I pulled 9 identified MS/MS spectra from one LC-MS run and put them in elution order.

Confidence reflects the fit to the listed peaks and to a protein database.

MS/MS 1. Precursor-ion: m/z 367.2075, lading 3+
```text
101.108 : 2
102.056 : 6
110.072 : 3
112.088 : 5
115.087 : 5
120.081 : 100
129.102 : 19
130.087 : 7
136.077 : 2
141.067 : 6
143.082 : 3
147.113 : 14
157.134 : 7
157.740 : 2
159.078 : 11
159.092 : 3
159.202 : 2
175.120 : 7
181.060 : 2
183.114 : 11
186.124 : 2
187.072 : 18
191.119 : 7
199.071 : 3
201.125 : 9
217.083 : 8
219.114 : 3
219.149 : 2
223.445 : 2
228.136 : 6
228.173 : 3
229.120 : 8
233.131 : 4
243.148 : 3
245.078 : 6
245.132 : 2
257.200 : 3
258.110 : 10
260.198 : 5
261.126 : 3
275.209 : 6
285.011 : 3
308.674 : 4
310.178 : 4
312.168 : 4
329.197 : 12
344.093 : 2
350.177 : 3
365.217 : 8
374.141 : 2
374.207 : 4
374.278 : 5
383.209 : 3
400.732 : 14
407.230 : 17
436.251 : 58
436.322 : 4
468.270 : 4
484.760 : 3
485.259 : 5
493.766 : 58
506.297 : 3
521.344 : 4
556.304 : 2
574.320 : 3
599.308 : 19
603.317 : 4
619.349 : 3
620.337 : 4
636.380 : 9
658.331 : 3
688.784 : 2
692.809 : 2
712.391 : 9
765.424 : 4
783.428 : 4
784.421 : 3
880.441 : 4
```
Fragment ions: 436.25 -> y(8)²⁺, 493.77 -> y(9)²⁺, 599.31 -> y(5)-NH3, 400.73 -> y(7)²⁺, 329.20 -> y(3), 258.11 -> internal DAA, 712.39 -> y(6)-NH3, 201.13 -> a(2), 229.12 -> b(2), 365.22 -> y(6)²⁺, 175.12 -> y(1), 485.26 -> y(9)-NH3²⁺, 112.09 -> immonium R-NH3, 783.43 -> y(7)-NH3, 308.67 -> y(5)²⁺, 312.17 -> y(3)-NH3, 468.27 -> y(4)-NH3, 484.76 -> y(9)-H2O²⁺, 243.15 -> y(4)²⁺
What it could be: {"LDAAIMRPGR": "near certain"}
Protein match: Mitochondrial chaperone BCS1 (BCS1, P32839); Order taken from the database: P8-G9

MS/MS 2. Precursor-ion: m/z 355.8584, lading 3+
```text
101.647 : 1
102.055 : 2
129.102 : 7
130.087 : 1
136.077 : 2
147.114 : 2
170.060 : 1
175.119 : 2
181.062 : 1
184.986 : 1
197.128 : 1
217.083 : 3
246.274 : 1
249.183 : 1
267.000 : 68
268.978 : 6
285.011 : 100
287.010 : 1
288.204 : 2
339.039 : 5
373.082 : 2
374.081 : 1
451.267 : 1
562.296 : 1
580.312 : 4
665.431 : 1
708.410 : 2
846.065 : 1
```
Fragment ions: 580.31 -> y(4), 217.08 -> a(2), 175.12 -> y(1), 708.41 -> y(5), 102.06 -> immonium E, 288.20 -> y(2), 136.08 -> immonium Y, 562.30 -> y(4)-H2O, 451.27 -> y(3)
What it could be: {"DEIKEYLR": "very likely"}
Protein match: Maintenance of telomere capping protein 3, mitochondrial (MTC3, P53077); Order taken from the database: D1-I3

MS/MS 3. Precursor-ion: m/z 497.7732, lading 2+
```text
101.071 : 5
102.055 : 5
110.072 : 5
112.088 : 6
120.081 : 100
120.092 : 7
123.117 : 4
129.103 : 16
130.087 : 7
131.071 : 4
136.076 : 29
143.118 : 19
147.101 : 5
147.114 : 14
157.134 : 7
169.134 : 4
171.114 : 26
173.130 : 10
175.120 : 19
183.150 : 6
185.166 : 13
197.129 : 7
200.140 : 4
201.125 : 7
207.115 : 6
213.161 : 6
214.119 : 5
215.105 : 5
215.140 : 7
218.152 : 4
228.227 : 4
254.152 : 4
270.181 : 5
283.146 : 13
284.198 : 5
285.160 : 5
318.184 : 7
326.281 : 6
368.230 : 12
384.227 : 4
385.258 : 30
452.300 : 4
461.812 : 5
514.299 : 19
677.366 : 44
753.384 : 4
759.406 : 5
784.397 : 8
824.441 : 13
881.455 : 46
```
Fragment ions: 120.08 -> immonium F, 881.46 -> y(7), 677.37 -> y(5), 385.26 -> y(3), 136.08 -> immonium Y, 171.11 -> b(2), 143.12 -> a(2), 175.12 -> y(1), 514.30 -> y(4), 824.44 -> y(6), 368.23 -> y(3)-NH3, 318.18 -> b(3), 112.09 -> immonium R-NH3, 102.06 -> immonium E
What it could be: {"LGFYEPIR": "near certain"}
Protein match: Mitochondrial oxaloacetate transport protein (OAC1, P32332); Order taken from the database: P6-I7

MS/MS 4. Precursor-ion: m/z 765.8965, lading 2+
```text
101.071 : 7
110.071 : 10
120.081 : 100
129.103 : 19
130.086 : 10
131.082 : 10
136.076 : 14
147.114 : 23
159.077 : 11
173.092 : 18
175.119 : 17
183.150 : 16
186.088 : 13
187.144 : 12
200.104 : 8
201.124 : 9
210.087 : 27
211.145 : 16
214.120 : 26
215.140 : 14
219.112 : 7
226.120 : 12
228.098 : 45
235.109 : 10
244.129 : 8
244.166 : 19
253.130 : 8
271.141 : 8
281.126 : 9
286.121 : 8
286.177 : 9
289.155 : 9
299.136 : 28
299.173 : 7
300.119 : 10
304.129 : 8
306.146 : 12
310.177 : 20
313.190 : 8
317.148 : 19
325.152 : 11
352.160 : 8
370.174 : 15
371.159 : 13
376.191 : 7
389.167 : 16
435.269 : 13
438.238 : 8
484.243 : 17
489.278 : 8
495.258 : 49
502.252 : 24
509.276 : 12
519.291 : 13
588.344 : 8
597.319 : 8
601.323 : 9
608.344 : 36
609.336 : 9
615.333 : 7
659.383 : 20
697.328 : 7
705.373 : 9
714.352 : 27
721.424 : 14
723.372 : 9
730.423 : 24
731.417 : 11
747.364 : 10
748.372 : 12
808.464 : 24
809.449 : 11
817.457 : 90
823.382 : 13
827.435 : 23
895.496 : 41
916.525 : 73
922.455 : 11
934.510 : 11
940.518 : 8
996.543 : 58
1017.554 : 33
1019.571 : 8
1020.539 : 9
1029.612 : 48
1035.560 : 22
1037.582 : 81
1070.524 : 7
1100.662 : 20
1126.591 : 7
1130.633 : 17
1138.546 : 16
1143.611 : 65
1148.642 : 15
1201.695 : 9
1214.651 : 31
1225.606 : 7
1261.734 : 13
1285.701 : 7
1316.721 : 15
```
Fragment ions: 120.08 -> immonium F, 1143.61 -> y(10), 996.54 -> y(9), 495.26 -> y(4), 228.10 -> b(3)-H2O, 895.50 -> y(8), 608.34 -> y(5), 1214.65 -> y(11), 299.14 -> b(4)-H2O, 808.46 -> y(7), 147.11 -> y(1), 310.18 -> y(2), 317.15 -> b(4), 129.10 -> y(1)-H2O, 370.17 -> b(5)-H2O, 721.42 -> y(6), 136.08 -> immonium Y, 226.12 -> internal TAA-H2O, 130.09 -> y(1)-NH3, 244.13 -> internal TAA, 438.24 -> y(3), 101.07 -> immonium Q, 1126.59 -> y(10)-NH3, 299.17 -> internal LGQ
What it could be: {"GSTAAFTSSILGQYK": "near certain"}
Protein match: Folylpolyglutamate synthase (MET7, Q08645); Order taken from the database: G1-A4

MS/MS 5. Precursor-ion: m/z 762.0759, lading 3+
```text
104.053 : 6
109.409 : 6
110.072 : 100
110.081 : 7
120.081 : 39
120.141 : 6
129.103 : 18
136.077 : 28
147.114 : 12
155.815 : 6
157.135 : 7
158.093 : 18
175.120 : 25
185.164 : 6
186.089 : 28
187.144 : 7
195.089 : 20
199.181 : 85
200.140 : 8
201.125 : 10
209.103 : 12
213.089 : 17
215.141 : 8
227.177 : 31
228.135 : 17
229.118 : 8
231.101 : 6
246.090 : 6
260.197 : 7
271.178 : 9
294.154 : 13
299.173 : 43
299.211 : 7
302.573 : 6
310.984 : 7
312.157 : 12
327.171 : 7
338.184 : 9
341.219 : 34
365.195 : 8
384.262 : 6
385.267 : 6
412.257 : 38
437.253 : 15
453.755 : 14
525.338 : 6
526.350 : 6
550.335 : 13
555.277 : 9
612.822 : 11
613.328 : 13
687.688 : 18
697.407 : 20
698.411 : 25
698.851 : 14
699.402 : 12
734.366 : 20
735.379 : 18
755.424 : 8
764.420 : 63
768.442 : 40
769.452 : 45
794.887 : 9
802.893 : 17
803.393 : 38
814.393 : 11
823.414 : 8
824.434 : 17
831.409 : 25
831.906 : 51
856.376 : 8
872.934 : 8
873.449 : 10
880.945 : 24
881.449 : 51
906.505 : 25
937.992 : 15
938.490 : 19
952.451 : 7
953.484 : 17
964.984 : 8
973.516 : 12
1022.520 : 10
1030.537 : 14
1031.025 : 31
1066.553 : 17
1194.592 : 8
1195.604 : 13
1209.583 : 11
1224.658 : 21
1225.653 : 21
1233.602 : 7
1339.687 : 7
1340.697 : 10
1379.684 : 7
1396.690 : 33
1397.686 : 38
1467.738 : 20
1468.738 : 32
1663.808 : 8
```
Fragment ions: 110.07 -> immonium H, 199.18 -> a(2), 299.17 -> internal INA, 768.44 -> y(6), 120.08 -> immonium F, 412.26 -> b(4), 341.22 -> b(3), 227.18 -> b(2), 136.08 -> immonium Y, 175.12 -> y(1), 697.41 -> y(5), 158.09 -> y(1)-NH3, 437.25 -> y(3), 550.34 -> y(4), 338.18 -> y(2), 365.20 -> internal VGHA, 525.34 -> b(5), 384.26 -> a(4)
What it could be: {"LINAIVGHAGDGNFHAFIVYR": "near certain"}
Protein match: D-lactate dehydrogenase [cytochrome] 1, mitochondrial (DLD1, P32891); Order taken from the database: V6-H15

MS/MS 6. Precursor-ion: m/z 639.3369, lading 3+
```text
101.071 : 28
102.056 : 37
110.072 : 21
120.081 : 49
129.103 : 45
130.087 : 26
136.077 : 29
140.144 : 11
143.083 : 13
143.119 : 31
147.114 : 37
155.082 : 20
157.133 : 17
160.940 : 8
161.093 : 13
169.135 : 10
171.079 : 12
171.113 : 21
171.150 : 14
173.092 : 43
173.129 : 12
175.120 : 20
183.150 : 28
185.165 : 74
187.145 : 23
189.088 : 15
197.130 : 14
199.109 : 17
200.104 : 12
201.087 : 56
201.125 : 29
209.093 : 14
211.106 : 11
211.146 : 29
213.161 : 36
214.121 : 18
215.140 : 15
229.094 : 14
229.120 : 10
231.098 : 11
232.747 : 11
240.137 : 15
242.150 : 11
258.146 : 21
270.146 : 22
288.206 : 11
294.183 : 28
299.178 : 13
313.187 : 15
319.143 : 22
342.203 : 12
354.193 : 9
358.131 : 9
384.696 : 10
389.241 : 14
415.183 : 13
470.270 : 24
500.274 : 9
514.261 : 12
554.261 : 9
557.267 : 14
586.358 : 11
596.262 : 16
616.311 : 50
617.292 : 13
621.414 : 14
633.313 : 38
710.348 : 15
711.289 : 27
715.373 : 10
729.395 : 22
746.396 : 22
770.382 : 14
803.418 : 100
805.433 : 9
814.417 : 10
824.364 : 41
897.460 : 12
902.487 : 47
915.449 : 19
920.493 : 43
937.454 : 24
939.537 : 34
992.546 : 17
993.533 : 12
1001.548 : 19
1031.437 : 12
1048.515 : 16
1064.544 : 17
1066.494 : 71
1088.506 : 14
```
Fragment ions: 803.42 -> y(7), 201.09 -> b(2), 902.49 -> y(8), 129.10 -> y(1)-H2O, 173.09 -> a(2), 633.31 -> y(5), 102.06 -> immonium E, 147.11 -> y(1), 130.09 -> y(1)-NH3, 746.40 -> y(6), 258.15 -> y(2)-H2O, 1001.55 -> y(9), 915.45 -> b(9), 389.24 -> y(3), 415.18 -> internal GIED
What it could be: {"AELSGLNTEVVGIEDIEK": "very likely"}
Protein match: Small ribosomal subunit protein uS15m (MRPS28, P21771); Order taken from the database: A1-E2, L3-E9, E14-D15, I16-E17

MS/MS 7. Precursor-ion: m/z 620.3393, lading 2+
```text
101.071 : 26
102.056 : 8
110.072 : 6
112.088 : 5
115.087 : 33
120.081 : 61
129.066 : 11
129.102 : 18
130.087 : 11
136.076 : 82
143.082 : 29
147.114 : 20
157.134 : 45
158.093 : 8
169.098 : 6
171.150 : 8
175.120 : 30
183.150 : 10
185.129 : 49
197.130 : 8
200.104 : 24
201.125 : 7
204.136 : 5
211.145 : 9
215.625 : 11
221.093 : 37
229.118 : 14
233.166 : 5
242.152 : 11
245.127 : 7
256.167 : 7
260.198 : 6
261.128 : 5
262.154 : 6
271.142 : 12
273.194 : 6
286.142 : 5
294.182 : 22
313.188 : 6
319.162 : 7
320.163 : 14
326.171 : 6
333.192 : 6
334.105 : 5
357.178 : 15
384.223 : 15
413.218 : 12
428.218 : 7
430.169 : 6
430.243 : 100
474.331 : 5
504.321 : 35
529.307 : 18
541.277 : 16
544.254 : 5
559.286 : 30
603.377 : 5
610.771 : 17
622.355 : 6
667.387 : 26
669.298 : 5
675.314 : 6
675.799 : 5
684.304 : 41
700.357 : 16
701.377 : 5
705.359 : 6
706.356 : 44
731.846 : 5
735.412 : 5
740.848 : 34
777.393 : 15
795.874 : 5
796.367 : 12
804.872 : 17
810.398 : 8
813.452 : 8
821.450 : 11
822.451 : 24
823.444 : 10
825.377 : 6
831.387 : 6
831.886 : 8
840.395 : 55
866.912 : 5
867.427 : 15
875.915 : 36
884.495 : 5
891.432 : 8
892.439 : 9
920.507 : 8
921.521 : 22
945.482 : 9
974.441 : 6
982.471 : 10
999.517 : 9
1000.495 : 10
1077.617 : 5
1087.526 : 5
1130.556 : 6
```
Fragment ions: 136.08 -> immonium Y, 221.09 -> b(2), 147.11 -> y(1), 129.10 -> y(1)-H2O, 320.16 -> b(3), 821.45 -> y(7), 130.09 -> y(1)-NH3, 102.06 -> immonium E, 920.51 -> y(8), 260.20 -> y(2), 603.38 -> y(5), 474.33 -> y(4)
What it could be: {"YGVVSMETLLK": "very likely"}
Protein match: Phosphatidate cytidylyltransferase, mitochondrial (TAM41, P53230); Order taken from the database: Y1-G2, S5-M6, T8-L9

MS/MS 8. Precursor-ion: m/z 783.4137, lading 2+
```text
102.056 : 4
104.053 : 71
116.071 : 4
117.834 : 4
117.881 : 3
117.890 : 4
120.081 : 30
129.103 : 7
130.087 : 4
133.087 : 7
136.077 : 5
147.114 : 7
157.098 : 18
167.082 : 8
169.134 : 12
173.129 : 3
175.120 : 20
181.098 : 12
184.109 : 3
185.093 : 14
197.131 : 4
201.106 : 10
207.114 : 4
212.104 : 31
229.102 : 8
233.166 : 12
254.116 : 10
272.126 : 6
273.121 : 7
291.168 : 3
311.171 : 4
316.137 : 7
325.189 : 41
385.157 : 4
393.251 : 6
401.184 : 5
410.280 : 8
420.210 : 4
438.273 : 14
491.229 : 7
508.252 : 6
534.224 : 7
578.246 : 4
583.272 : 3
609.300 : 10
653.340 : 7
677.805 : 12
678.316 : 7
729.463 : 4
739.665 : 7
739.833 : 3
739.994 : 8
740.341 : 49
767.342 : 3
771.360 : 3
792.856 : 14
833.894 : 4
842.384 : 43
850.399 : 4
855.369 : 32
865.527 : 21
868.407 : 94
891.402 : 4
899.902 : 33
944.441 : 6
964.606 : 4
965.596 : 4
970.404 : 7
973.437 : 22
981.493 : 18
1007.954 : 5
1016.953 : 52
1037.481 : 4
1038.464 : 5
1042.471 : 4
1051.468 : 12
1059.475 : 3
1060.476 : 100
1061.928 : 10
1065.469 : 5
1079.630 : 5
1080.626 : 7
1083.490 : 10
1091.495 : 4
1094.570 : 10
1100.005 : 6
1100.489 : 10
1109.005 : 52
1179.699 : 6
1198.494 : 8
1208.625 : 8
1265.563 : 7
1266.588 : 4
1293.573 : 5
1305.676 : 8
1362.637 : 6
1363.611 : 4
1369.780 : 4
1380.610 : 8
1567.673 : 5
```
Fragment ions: 868.41 -> y(8), 120.08 -> immonium F, 981.49 -> y(9), 233.17 -> a(2), 1094.57 -> y(10), 1305.68 -> y(12), 1208.63 -> y(11), 147.11 -> y(1), 129.10 -> y(1)-H2O, 653.34 -> y(12)²⁺, 136.08 -> immonium Y, 130.09 -> y(1)-NH3, 420.21 -> y(4), 850.40 -> y(8)-H2O, 102.06 -> immonium E, 771.36 -> y(7), 583.27 -> y(5), 291.17 -> y(3)
What it could be: {"LFPNLLPSTYESGK": "very likely"}
Protein match: Mitochondrial distribution and morphology protein 38 (MDM38, Q08179); Order taken from the database: L1-F2, S8-T9, S12-G13
Likely also present: MPSSFDVTERDLDDMTFGER/3 at m/z 783.35, with 175.12 -> y(1), 229.10 -> b(2), 508.25 -> y(4), 609.30 -> y(5), 740.34 -> y(6), 855.37 -> y(7), 970.40 -> y(8), 1083.49 -> y(9)

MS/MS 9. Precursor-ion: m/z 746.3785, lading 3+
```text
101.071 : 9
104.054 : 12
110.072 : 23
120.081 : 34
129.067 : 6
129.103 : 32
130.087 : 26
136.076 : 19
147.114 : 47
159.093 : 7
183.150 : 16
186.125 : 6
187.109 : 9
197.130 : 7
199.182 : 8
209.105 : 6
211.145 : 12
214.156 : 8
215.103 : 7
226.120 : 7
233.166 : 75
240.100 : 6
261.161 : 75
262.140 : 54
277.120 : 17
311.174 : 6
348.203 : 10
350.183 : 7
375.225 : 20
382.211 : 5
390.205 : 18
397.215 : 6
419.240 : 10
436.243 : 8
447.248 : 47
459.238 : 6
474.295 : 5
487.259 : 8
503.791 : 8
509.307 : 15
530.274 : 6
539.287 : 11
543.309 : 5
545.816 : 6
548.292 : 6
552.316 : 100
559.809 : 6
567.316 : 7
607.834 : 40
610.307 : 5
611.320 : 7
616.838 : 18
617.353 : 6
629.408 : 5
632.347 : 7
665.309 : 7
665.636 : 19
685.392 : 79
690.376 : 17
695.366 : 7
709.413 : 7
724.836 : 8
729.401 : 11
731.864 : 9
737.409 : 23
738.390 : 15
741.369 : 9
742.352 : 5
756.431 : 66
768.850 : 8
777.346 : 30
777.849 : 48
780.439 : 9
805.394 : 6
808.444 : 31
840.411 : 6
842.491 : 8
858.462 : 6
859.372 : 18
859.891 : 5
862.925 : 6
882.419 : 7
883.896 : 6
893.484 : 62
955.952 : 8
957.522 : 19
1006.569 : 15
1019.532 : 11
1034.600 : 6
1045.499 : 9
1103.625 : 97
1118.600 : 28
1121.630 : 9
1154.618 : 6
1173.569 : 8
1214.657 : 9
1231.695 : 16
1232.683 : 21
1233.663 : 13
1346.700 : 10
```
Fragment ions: 147.11 -> y(1), 129.10 -> y(1)-H2O, 808.44 -> b(8), 130.09 -> y(1)-NH3, 737.41 -> b(7), 136.08 -> immonium Y, 509.31 -> b(5), 104.05 -> immonium M, 1045.50 -> y(9), 101.07 -> a(1), 1173.57 -> y(10), 436.24 -> y(4), 214.16 -> a(2), 159.09 -> y(3)-H2O²⁺, 882.42 -> y(8), 742.35 -> y(13)-NH3²⁺
What it could be: {"QLPLGEVAQQQYDSMITSTK": "very likely"}
Protein match: Exoribonuclease II, mitochondrial (DSS1, P39112); Order taken from the database: Q1-G5, E6-V7, D13-I16, T17-T19

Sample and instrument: Source species: Saccharomyces cerevisiae. Conditions of this sample: material: mitochondria; genotype: wild type; method: Orbitrap Exploris 480, DDA positive mode. The digestion used trypsin. MS2 fragmentation method: HCD.